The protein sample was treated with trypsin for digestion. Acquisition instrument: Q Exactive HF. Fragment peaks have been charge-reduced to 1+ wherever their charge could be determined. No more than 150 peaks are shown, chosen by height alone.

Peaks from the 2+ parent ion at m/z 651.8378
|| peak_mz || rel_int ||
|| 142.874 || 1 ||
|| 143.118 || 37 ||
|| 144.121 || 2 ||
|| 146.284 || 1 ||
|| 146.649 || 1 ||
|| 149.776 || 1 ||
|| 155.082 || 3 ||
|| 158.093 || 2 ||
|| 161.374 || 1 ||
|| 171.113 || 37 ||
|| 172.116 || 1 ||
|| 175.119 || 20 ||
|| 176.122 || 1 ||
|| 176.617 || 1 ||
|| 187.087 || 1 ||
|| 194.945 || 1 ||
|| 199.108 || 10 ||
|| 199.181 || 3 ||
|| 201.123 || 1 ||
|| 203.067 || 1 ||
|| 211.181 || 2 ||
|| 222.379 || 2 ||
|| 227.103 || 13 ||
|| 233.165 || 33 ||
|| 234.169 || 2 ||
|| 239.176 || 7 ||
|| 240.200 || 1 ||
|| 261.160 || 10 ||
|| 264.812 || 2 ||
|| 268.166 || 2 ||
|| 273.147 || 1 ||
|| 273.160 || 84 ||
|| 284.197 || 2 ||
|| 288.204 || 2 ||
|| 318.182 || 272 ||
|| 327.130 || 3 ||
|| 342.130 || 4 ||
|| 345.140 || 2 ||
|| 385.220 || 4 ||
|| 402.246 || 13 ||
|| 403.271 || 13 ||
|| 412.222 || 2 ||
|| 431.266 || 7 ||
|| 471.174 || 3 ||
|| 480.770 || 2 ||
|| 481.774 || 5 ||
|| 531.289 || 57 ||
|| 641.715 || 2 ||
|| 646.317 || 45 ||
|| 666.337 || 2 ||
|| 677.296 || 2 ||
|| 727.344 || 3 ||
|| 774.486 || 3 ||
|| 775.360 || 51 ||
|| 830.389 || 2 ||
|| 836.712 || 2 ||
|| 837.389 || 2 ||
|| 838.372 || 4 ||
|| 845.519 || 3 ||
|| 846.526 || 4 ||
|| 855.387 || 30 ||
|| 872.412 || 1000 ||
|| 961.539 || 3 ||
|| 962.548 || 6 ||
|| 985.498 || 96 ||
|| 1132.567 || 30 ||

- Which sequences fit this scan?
  1) GLFLPEDENLR, probability 0.99

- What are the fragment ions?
  m/z 143.118: a2
m/z 144.121: a2 isotope
m/z 158.093: y1-NH3
m/z 171.113: b2
m/z 172.116: b2 isotope
m/z 175.119: y1
m/z 176.122: y1 isotope
m/z 199.108: internal PE-CO
m/z 227.103: internal PE
m/z 233.165: internal LF-CO
m/z 234.169: internal LF-CO isotope
m/z 261.160: internal LF
m/z 288.204: y2
m/z 318.182: b3
m/z 342.130: internal PED
m/z 385.220: y3-NH3
m/z 402.246: y3
m/z 403.271: a4
m/z 431.266: b4
m/z 471.174: internal PEDE
m/z 531.289: y4
m/z 646.317: y5
m/z 775.360: y6
m/z 855.387: y7-NH3
m/z 872.412: y7
m/z 985.498: y8
m/z 1132.567: y9

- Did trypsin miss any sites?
  The peptide contains none.